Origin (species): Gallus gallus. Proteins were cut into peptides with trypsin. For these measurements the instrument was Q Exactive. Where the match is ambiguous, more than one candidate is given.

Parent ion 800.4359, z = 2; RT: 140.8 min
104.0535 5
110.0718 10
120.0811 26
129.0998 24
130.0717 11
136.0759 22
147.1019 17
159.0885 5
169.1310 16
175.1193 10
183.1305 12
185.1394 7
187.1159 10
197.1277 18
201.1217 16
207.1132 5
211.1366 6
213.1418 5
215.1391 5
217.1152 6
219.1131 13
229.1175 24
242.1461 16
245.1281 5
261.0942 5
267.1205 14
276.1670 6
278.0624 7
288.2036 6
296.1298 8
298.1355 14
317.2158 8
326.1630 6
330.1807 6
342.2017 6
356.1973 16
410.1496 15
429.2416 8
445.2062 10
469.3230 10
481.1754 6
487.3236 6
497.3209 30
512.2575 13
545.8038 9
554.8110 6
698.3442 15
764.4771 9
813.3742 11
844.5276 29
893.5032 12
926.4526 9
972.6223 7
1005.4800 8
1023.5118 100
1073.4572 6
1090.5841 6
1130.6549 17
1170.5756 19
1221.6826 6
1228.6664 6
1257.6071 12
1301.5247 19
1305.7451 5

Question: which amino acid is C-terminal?
K, lysine.

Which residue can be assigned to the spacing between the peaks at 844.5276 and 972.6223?
Observed difference: 128.0947. Matching residue: lysine (K). Residue mass: 128.0950.

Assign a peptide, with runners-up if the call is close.
YMDAFKPFLGIGLK (confidence 99%)

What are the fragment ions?
M immonium (104.0535), F immonium (120.0811), Y immonium (136.0759), a2+ (267.1205), y3+ (317.2158), b4+ (481.1754), y5+ (487.3236), y8+ (844.5276), y9+ (972.6223), b10+ (1170.5756), y12+ (1305.7451)

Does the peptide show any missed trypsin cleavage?
None present.